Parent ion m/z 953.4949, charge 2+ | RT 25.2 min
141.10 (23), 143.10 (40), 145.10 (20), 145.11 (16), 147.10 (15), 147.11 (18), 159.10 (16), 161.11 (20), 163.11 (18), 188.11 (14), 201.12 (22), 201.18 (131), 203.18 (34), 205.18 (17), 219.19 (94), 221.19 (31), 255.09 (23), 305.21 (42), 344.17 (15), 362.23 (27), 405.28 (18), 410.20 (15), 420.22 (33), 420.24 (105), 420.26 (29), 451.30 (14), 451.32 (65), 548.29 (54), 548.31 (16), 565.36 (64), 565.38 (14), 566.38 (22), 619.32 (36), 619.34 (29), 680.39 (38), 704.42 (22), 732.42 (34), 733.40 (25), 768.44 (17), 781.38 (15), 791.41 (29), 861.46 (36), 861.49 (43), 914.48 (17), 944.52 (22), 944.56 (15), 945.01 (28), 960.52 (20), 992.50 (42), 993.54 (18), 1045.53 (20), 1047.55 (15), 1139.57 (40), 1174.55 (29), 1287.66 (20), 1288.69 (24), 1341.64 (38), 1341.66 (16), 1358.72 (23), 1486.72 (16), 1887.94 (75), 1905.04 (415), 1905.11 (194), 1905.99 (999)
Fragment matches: 305.21 cleaved tag, 420.24 b1, 451.32 y1, 548.29 b2, 565.36 y2, 619.34 b3, 680.39 y3, 732.42 b4, 861.46 b5, 914.48 y5, 992.50 b6, 1045.53 y6, 1139.57 b7, 1174.55 y7, 1287.66 y8, 1341.64 b9, 1341.66 y9-NH3, 1358.72 y9, 1486.72 y10, 1905.99 precursor
Top hit: (+304.21)-DQALEMFSDNK(+304.21) (prob. 99%)
Chemical formula: C68[13C]14H132N20[15N]2O27S
Share of listed intensity explained: 49%
Bonds covered: 10 of 10
Protein: threonine--tRNA ligase (Ahy_B05g078269, A0A444Z6Q5)
Taxon: Arachis hypogaea
Order taken from the database: none

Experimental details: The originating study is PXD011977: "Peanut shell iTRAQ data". Source species: Arachis hypogaea. Proteolysis was carried out with trypsin. Run on TripleTOF 5600.